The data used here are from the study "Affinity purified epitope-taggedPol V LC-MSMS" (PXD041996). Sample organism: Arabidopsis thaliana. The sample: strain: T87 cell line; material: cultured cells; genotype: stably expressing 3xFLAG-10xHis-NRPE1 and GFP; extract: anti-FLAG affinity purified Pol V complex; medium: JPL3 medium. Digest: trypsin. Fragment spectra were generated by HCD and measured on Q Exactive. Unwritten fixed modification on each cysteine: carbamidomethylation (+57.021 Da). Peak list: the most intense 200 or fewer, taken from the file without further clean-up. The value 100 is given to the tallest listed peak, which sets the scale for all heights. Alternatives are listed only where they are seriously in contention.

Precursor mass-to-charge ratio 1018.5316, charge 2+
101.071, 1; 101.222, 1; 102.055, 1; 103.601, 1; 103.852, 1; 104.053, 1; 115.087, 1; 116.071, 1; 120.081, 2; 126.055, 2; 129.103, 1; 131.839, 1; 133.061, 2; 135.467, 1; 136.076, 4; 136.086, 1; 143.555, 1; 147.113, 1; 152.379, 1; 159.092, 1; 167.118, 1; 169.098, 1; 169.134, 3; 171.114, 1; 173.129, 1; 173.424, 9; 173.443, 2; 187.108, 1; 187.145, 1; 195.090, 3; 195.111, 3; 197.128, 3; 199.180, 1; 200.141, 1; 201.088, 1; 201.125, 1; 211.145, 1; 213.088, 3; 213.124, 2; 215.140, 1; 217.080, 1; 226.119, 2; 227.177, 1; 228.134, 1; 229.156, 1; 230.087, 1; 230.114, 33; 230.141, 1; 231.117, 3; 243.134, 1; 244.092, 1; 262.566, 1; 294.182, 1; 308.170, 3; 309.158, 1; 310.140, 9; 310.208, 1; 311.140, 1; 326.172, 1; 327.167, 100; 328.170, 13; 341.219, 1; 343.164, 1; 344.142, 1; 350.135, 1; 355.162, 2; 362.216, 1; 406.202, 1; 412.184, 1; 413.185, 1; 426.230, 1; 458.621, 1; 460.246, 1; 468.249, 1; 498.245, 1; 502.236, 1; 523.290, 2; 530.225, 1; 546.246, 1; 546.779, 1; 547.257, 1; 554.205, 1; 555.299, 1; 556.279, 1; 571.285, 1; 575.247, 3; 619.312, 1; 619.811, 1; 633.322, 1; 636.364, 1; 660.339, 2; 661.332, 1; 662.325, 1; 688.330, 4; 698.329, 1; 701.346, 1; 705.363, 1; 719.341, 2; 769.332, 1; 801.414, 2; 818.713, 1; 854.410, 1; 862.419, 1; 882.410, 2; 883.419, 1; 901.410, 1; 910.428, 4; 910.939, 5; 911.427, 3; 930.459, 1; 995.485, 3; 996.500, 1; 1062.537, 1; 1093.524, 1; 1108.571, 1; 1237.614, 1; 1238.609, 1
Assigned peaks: 133.061 = y1, 230.114 = y2, 327.167 = y3, 426.230 = y4, 523.290 = y5, 636.364 = y6, 195.090 = b2, 308.170 = b3, 662.325 = b6, 719.341 = b7, 882.410 = b8, 995.485 = b9, 498.245 = b9^2, 1108.571 = b10, 1237.614 = b11, 619.312 = b11^2, 213.088 = y2-NH3, 309.158 = y3-H2O, 310.140 = y3-NH3, 701.346 = b7-H2O, 854.410 = a8, 167.118 = internal PP-CO, 169.134 = internal PV-CO, 195.111 = internal PP, 197.128 = internal PV, 199.180 = internal IL-CO, 211.145 = internal IP, 215.140 = internal LE-CO, 226.119 = internal PQ, 227.177 = internal IL, 243.134 = internal LE, 294.182 = internal PVP, 350.135 = internal EGY, 355.162 = internal PQE, 412.184 = internal PQEG, 575.247 = internal PQEGY, 688.330 = internal PQEGYI, 101.071 = imm. Q, 102.055 = imm. E, 136.076 = imm. Y, 231.117 = y2 13C, 328.170 = y3 13C, 413.185 = internal PQEG 13C, 619.811 = b11^2 13C, 883.419 = b8 13C, 1238.609 = b11 13C
Candidates:
#1 GHIPQEGYILEYLPVPPN (firm, 99%)
Modified residues: none
Theoretical neutral mass: 2035.0415 Da
Precursor mass error: +3.5 ppm
Share of listed intensity explained: 78%
Bonds covered: 14 of 17
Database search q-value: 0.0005
Specificity: one end was not made by the enzyme
Order not shown by the fragments: G1-H2, P4-E6